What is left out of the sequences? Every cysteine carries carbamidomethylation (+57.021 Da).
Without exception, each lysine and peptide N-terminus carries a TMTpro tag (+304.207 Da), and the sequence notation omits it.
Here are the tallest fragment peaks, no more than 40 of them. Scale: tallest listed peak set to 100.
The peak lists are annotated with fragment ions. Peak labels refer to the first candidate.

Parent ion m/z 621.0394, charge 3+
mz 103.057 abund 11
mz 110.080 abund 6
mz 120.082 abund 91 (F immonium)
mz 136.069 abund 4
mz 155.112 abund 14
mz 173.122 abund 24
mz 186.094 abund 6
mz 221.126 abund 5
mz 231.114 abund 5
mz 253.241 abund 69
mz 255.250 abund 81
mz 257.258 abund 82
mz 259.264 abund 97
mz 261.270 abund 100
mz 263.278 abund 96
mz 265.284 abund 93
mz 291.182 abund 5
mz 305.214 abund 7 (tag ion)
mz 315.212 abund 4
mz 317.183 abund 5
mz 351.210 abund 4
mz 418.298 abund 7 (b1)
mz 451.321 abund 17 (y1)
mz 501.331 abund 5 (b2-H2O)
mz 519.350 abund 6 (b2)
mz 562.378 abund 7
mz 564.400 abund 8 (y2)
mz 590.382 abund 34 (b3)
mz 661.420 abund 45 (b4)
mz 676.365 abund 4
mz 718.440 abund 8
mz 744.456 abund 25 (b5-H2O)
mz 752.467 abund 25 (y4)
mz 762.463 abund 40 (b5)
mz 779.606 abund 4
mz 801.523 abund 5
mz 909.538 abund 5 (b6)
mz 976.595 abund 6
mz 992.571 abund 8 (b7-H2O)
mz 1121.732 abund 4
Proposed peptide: LTAATFTVMGLK, 99%
Molecular formula: C73[13C]14H147N15[15N]4O22S
Precursor error: -4.1 ppm
Backbone bonds with an ion: 9 of 11
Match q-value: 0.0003
Taxon: Cricetulus griseus
Precursor neutral mass: 1860.096 Da

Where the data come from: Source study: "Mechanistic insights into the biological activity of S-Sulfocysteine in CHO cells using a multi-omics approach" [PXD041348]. Sampled organism(s): Cricetulus griseus. Protease used: trypsin. Data were collected on timsTOF Pro.